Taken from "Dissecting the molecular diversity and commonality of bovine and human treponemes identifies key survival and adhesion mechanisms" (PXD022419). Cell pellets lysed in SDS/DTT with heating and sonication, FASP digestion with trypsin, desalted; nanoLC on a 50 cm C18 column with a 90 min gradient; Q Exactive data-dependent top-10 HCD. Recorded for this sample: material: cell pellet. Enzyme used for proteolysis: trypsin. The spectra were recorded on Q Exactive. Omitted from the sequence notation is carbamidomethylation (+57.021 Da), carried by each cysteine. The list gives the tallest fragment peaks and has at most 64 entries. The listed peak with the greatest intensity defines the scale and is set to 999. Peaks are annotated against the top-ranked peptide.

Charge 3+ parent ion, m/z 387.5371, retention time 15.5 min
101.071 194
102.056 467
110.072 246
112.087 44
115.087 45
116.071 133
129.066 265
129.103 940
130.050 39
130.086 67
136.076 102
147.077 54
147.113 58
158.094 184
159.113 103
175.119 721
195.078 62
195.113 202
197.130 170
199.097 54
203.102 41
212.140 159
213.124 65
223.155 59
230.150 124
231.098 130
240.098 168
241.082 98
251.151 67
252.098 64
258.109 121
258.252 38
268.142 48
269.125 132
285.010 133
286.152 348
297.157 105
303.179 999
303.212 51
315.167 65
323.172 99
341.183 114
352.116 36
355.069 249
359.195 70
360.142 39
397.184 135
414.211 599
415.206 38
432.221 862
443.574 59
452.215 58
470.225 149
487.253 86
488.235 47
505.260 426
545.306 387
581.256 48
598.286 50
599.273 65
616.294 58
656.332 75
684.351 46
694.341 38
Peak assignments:
175.12 → y_1 +R
303.18 → y_2 +Q
432.22 → y_3 +E
545.31 → y_4 +L
268.14 → y_6+++ +EQ
230.15 → b_2 +KT
359.20 → b_3 +E
488.24 → b_4 +E
616.29 → b_5 +Q
158.09 → y_1-NH3
286.15 → y_2-NH3
414.21 → y_3-H2O
656.33 → y_5-NH3
212.14 → b_2-H2O
213.12 → b_2-NH3
341.18 → b_3-H2O
470.23 → b_4-H2O
598.29 → b_5-H2O
599.27 → b_5-NH3
203.10 → internal-TE-CO
231.10 → internal-TE
240.10 → internal-EQ-H2O
258.11 → internal-EQ
360.14 → internal-TEE
101.07 → Q immonium
102.06 → E immonium
112.09 → R-NH3 immonium
Candidate: KTEEQLEQR [99%]
PTMs: none
Elemental formula: C47H81N15O19
Calculated monoisotopic mass: 1159.5833 Da
Mass error: +5.3 ppm
Matched intensity: 58%
Bond coverage: 7 of 8
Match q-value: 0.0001
Protein: RND family transporter (FUT82_07075, A0A0B7GWM8)
Measured neutral mass: 1159.589 Da
Order not shown by the fragments: K1-T2